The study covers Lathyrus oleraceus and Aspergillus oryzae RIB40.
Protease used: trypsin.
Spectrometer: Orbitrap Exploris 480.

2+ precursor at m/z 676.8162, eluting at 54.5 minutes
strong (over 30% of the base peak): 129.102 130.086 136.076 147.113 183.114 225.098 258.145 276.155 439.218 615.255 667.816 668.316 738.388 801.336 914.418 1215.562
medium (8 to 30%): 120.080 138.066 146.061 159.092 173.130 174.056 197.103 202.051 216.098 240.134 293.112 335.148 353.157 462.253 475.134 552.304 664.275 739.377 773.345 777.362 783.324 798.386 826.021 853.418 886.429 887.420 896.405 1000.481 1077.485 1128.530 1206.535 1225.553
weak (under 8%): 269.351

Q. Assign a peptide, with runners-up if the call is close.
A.
1) HSQFDWIYEK, very strong, 99%

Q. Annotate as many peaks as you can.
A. 147.113 is y_1 +K, 276.155 is y_2 +E, 439.218 is y_3 +Y, 552.304 is y_4 +I, 738.388 is y_5 +W, 853.418 is y_6 +D, 1000.481 is y_7 +F, 1128.530 is y_8 +Q, 1215.562 is y_9 +S, 225.098 is b_2 +HS, 353.157 is b_3 +Q, 615.255 is b_5 +FD, 801.336 is b_6 +W, 914.418 is b_7 +I, 1077.485 is b_8 +Y, 1206.535 is b_9 +E, 129.102 is y_1-H2O, 130.086 is y_1-NH3, 258.145 is y_2-H2O, 335.148 is b_3-H2O, 783.324 is b_6-H2O, 896.405 is b_7-H2O, 197.103 is a_2, 886.429 is a_7, 667.816 is precursor-H2O^2, 668.316 is precursor-NH3^2, 216.098 is int(SQ), 293.112 is int(YE), 120.080 is F immonium, 136.076 is Y immonium, 159.092 is W immonium

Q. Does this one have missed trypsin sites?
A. None were missed.

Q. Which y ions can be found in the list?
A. y1, y2, y3, y4, y5, y6, y7, y8 and y9.

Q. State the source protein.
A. Nucleoside diphosphate kinase (AO090102000558, Q2UA38, Aspergillus oryzae), residues 143 to 152.

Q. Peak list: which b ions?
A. b2, b3, b5, b6, b7, b8 and b9.